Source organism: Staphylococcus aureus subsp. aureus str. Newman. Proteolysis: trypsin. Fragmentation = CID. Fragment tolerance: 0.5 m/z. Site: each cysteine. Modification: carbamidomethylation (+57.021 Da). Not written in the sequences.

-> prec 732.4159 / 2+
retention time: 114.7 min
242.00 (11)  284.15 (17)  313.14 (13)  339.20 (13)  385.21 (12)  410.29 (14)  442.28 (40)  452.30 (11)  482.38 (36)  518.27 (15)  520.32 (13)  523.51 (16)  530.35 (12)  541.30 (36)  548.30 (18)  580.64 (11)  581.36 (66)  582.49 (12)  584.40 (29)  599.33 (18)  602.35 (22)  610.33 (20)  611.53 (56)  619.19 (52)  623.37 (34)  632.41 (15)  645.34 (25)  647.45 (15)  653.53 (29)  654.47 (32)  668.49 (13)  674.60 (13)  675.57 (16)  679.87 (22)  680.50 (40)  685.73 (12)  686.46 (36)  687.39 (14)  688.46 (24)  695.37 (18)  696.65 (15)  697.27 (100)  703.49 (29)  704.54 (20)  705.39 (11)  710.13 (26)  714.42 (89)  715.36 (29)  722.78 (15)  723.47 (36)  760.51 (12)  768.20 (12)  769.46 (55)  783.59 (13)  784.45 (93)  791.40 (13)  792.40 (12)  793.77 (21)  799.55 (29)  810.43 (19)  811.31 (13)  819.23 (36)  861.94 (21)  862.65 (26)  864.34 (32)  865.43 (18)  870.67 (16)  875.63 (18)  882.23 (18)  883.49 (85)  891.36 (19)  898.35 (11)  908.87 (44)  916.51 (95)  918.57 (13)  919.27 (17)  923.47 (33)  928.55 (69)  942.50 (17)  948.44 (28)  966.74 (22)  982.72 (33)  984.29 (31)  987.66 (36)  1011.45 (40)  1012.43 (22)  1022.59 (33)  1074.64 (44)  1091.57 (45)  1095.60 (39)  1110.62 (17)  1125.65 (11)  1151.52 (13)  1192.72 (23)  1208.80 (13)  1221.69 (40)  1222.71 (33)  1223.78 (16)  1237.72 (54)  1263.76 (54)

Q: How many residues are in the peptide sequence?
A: Residue count: 13.

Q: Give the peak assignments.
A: 339.20 [y3+]; 410.29 [y4+]; 523.51 [y5+]; 686.46 [y6+]; 799.55 [y7+]; 928.55 [y8+]; 1091.57 [y9+]; 1192.72 [y10+]; 1263.76 [y11+]; 632.41 [y11++]; 1125.65 [b10+]; 518.27 [b5-H2O+]; 923.47 [b8-H2O+]; 723.47 [precursor-H2O++]; 687.39 [y6+ 13C]

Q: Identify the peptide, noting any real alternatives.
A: SIATYELYIAALK(+8) [0.99]

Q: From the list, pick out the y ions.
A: y3, y4, y5, y6, y7, y8, y9, y10 and y11.

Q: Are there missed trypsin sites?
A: No site was missed.